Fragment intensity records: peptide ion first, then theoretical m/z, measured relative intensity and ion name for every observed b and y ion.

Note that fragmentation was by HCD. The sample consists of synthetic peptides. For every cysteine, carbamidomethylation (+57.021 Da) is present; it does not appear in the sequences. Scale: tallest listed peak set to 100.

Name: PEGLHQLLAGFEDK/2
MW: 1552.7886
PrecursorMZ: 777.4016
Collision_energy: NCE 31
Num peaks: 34
147.113 42 y1
227.103 31 b2
262.140 100 y2
284.124 73 b3
388.208 8 b7++
391.182 27 y3
397.208 27 b4
444.751 8 b8++
508.780 8 b10++
534.267 54 b5
538.251 23 y4
579.301 50 y10++
595.272 65 y5
635.843 8 y11++
646.835 12 b12++
662.326 42 b6
664.354 50 y12++
666.309 81 y6
704.349 12 b13++
728.875 27 y13++
775.410 58 b7
779.393 62 y7
888.494 42 b8
892.477 65 y8
959.531 35 b9
1016.552 27 b10
1020.536 54 y9
1157.595 73 y10
1163.621 23 b11
1270.679 4 y11
1292.663 23 b12
1327.700 19 y12
1407.690 15 b13
1456.743 4 y13

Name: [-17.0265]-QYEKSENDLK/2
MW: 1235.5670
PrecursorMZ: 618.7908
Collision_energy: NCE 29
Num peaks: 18
147.113 42 y1
260.197 100 y2
275.103 6 b2
375.224 4 y3
404.145 2 b3
417.222 16 y7++
481.743 5 y8++
489.196 1 b8++
489.267 6 y4
532.240 3 b4
618.309 7 y5
705.341 25 y6
748.315 3 b6
833.436 5 y7
862.358 1 b7
962.479 1 y8
977.385 30 b8
1090.469 3 b9

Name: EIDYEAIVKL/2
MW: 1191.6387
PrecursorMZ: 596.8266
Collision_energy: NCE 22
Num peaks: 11
132.102 19 y1
243.134 29 b2
260.197 80 y2
359.265 44 y3
472.349 24 y4
531.279 27 b9++
543.386 43 y5
672.429 48 y6
835.492 26 y7
933.456 28 b8
950.519 100 y8